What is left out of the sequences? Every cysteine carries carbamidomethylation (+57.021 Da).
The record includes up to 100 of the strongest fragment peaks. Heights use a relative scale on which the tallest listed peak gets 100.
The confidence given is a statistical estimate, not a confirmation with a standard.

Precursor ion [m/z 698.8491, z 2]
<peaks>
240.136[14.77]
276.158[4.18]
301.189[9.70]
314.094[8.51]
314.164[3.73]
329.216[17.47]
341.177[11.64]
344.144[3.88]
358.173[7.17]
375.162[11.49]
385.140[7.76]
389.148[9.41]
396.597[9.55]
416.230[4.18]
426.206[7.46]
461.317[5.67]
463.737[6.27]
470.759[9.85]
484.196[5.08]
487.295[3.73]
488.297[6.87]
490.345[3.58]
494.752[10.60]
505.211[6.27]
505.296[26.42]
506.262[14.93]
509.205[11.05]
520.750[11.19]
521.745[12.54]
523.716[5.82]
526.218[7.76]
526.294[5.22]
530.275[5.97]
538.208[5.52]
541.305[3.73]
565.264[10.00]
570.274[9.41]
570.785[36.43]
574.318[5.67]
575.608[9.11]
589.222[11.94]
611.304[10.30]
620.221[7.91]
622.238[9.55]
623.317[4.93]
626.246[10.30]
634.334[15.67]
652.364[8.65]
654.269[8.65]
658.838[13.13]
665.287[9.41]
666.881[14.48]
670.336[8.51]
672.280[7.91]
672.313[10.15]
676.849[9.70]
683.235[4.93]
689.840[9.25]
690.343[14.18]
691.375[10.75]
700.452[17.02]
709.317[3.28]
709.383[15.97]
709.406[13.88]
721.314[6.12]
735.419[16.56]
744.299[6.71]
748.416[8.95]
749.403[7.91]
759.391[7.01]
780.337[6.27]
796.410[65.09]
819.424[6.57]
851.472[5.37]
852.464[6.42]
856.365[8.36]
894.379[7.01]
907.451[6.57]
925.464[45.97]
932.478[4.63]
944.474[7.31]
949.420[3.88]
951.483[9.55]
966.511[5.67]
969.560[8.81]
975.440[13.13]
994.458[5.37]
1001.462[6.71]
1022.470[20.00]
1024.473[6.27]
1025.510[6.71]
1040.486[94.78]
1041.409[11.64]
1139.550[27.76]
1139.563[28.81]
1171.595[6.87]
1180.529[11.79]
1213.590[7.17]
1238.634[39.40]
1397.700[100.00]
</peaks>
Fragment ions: 276.158 = y2+ +EK, 505.296 = y4+ +TK, 652.364 = y5+ +F, 709.383 = y6+ +G, 796.410 = y7+ +S, 925.464 = y8+ +E, 1040.486 = y9+ +D, 520.750 = y9++, 1139.563 = y10+ +V, 570.274 = y10++, 1238.634 = y11+ +V, 670.336 = y12++ +T, 487.295 = y4-H2O+, 691.375 = y6-H2O+, 907.451 = y8-H2O+, 1022.470 = y9-H2O+, 611.304 = y11-NH3++, 240.136 = b3-H2O+, 975.440 = b10-H2O+, 689.840 = prec-H2O++, 690.343 = prec-NH3++, 344.144 = int. VDE, 506.262 = int. FTKE
Best match: GTVVDESGFTKEK, 0.99
Chemical formula: C60H97N15O23 | Monoisotopic mass: 1395.6882 Da | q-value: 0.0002 | Source protein: NADP-specific glutamate dehydrogenase (gdhA, P00370) | Stretches of unproven order: T10-K11, E12-K13

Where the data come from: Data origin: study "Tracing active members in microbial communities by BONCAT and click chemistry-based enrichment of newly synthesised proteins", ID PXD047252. Species in the dataset: Saccharomyces cerevisiae and Escherichia coli str. K-12 substr. W3110. Proteins were cut into peptides with trypsin. The instrument in this experiment was Bruker Daltonics timsTOF series.